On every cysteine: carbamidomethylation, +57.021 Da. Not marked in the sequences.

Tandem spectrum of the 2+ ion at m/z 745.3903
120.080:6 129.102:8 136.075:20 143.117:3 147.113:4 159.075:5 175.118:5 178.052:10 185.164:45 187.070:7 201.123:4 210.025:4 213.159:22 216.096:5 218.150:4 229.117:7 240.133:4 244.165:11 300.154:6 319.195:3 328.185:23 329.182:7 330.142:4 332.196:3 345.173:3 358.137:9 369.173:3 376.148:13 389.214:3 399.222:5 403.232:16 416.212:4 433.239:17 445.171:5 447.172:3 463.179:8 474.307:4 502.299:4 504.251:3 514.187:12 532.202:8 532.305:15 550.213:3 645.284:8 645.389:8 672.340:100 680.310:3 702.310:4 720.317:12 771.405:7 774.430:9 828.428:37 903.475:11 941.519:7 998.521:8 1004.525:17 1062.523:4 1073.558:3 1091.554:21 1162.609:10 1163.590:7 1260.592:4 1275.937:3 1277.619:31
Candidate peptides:
#1 VLDASTQ[Deamidated]EIVNTAK | 0.99
Chemical formula: C63H108N16O25
Theoretical neutral mass: 1488.7672 Da
Mass error: -0.7 ppm
Explained intensity: 41%
Bonds covered: 12 of 13
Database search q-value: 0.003
Residues whose order the peaks leave open: V1-L2
Peaks accounted for:
* 129.102 = y1-H2O
* 147.113 = y1
* 185.164 = a2
* 201.123 = y2-NH3
* 213.159 = b2
* 218.150 = y2
* 300.154 = int(LDA)
* 319.195 = y3
* 328.185 = b3
* 399.222 = b4
* 416.212 = y4-NH3
* 433.239 = y4
* 447.172 = int(STQ[Deamidated]E)
* 532.305 = y5
* 645.389 = y6
* 774.430 = y7
* 903.475 = y8
* 1004.525 = y9
* 1073.558 = y10-H2O
* 1091.554 = y10
* 1162.609 = y11
* 1260.592 = y12-NH3
* 1277.619 = y12

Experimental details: Sample conditions: organism: bacterioplankton community (unclassified bacteria); material: seawater, 0.2-3 µm filter fraction (free-living bacteria); setting: coastal North Sea, 1 m depth, spring phytoplankton bloom; time: sampling day 7; time of day: 9 pm (late); fraction: gel slice 20. The protease here was trypsin. Fragmentation by HCD; spectra measured on Q Exactive.